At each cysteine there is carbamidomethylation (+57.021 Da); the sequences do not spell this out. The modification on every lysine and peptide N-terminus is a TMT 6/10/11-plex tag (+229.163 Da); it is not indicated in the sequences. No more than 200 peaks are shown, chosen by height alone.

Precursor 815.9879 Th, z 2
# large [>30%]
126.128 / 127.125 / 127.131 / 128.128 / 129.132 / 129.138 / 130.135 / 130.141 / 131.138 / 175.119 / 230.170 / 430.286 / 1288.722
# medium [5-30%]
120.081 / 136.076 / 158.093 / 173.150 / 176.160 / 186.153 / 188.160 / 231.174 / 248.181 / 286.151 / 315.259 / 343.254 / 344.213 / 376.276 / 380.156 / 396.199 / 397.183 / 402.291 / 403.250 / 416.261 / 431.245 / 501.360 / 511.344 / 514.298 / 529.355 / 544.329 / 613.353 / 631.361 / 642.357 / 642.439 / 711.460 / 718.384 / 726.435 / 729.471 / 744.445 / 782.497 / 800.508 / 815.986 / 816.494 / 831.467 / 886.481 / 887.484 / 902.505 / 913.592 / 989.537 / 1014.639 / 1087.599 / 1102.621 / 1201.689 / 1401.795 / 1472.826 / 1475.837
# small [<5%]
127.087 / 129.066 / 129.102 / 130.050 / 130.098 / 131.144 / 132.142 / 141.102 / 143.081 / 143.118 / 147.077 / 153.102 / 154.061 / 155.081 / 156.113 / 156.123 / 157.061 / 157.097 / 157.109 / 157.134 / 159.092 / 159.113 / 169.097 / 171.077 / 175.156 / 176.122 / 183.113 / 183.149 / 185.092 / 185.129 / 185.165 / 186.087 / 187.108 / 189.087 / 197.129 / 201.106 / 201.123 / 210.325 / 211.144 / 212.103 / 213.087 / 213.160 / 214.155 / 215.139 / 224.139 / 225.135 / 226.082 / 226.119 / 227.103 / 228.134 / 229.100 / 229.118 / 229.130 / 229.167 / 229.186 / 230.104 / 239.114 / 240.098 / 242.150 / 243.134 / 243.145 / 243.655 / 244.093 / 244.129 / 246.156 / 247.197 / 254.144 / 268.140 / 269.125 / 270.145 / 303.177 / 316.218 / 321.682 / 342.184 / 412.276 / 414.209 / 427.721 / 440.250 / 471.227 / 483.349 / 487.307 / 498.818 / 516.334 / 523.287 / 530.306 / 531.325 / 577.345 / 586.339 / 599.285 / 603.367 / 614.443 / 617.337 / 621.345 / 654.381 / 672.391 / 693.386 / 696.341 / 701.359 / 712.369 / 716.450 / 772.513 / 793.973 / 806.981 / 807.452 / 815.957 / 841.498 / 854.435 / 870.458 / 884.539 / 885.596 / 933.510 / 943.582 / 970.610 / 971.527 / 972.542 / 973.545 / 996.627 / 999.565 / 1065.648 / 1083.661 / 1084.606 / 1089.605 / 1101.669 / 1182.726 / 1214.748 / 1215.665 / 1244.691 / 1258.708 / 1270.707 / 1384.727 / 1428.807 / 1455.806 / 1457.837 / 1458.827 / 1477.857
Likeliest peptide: LSVLSAITSVQQR - 99%
Modifications: only the fixed ones
Chemical formula: C68[13C]4H128N19[15N]O22
Backbone bonds with an ion: 11 of 12
Neutral mass: 1629.961 Da
Explained peaks: whole tag 230.170, tag reporter 131.138, tag reporter 127.131, tag reporter 128.128, tag reporter 130.141, tag reporter 129.138, tag reporter 127.125, tag reporter 126.128, tag reporter 130.135, b2 430.286, y1 175.119, tag reporter 129.132, y12 1288.722, b1 343.254, a1 315.259, b6 800.508, precursor 2+ 815.986, y9 989.537, b3 529.355, y10 1102.621, b4 642.439, b5 729.471, b6-H2O 782.497, precursor 2+ isotope 816.494, a3 501.360, b7 913.592, y1-NH3 158.093, b5-H2O 711.460, y11 1201.689, y8 902.505, y6 718.384, b8 1014.639, y2-NH3 286.151, a2 402.291, y7 831.467, b3-H2O 511.344, whole tag isotope 231.174, b9-H2O 1083.661, y3-NH3 414.209, b2-H2O 412.276, y5 617.337, internal SV 187.108, y2 303.177, y4 530.306, internal VQ 228.134, a6 772.513, y1 isotope 176.122, internal SV-CO 159.113, a4 614.443, precursor-H2O 2+ 806.981, internal IT 215.139, b8-H2O 996.627, b10-H2O 1182.726, internal TS-H2O 171.077, tag reporter 131.144, tag reporter isotope 132.142, a7 885.596, b9 1101.669, y1-H2O 157.109, y12-H2O 1270.707, y6-NH3 701.359, internal AI 185.129, internal IT-H2O 197.129, internal AI-CO 157.134, internal LS 201.123, y9-H2O 971.527, internal LS-H2O 183.113, internal VL 213.160, internal SV-H2O 169.097, y10-H2O 1084.606, internal TS 189.087, internal VL-CO 185.165

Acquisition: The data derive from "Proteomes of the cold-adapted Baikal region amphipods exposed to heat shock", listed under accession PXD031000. Protease: trypsin. Acquisition instrument: Q Exactive. Fragment peaks have been charge-reduced to 1+ wherever their charge could be determined.